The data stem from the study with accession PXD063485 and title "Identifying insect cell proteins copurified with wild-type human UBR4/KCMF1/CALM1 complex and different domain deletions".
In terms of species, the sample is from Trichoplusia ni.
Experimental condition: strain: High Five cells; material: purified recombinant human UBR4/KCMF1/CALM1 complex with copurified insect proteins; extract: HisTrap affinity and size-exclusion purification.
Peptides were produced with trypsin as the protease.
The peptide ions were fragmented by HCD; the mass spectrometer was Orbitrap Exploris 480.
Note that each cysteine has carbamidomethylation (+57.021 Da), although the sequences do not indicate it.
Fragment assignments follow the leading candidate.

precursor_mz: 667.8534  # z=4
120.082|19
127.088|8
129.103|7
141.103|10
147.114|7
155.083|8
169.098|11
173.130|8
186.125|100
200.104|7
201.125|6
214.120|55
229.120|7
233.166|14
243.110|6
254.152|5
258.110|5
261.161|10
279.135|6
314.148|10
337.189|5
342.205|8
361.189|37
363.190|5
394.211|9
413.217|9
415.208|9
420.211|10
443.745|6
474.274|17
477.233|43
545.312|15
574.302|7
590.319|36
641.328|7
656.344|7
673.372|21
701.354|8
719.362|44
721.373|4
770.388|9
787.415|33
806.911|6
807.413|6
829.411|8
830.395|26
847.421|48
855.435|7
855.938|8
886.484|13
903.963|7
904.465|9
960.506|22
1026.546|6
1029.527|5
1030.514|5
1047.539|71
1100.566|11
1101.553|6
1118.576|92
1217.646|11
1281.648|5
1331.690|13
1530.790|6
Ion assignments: F immonium (120.082), y1-H2O+ (129.103), y1+ (147.114), a2+ (201.125), b2+ (229.120), b3+ (342.205), y12++ (641.328), y15++ (806.911), y15++ isotope (807.413), y16++ (855.435), y16++ isotope (855.938), y17++ (903.963), y17++ isotope (904.465), y12+ (1281.648)
Best candidate: LDLLPGVGPPPPPHPPNFAYGGPPHK (high, 90%)
Theoretical neutral mass: 2667.3962 Da | Mass error: -4.4 ppm | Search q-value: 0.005 | Protein's organism: Trichoplusia ni | Neutral mass: 2667.384 Da | Order not fixed by the main ion series: L1-D2, L4-P9, P12-H14, P15-H25